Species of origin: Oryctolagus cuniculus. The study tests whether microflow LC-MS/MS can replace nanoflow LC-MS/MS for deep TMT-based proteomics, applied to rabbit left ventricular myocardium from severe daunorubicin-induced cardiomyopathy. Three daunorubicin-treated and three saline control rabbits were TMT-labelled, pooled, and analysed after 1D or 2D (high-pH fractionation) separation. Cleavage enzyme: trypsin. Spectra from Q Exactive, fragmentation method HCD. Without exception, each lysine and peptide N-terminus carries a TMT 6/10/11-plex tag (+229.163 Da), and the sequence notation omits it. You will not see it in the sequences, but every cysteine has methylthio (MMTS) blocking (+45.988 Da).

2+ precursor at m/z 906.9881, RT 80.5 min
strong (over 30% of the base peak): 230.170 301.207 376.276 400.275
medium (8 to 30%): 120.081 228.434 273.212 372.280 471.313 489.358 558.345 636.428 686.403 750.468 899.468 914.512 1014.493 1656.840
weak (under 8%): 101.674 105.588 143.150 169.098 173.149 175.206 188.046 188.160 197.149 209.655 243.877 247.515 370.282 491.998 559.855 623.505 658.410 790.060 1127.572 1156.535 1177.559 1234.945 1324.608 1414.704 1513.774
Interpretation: AVASQLDCNFLK
Chance of being right: 90%
Elemental formula: C74[13C]8H135N17[15N]2O22S2 | Calculated mass: 1811.9680 Da | Cleavages seen: 11 of 11 | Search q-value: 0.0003 | Species: Oryctolagus cuniculus | Precursor neutral mass: 1811.962 Da
Peak identities: {"imm F": 120.081, "cleaved tag": 230.170, "a1": 273.212, "b1": 301.207, "a2": 372.280, "y1": 376.276, "b2": 400.275, "b3": 471.313, "y2": 489.358, "b4": 558.345, "y3": 636.428, "a5": 658.410, "b5": 686.403, "y4": 750.468, "y5": 899.468, "b7": 914.512, "y6": 1014.493, "y7": 1127.572, "b9": 1177.559, "b10": 1324.608}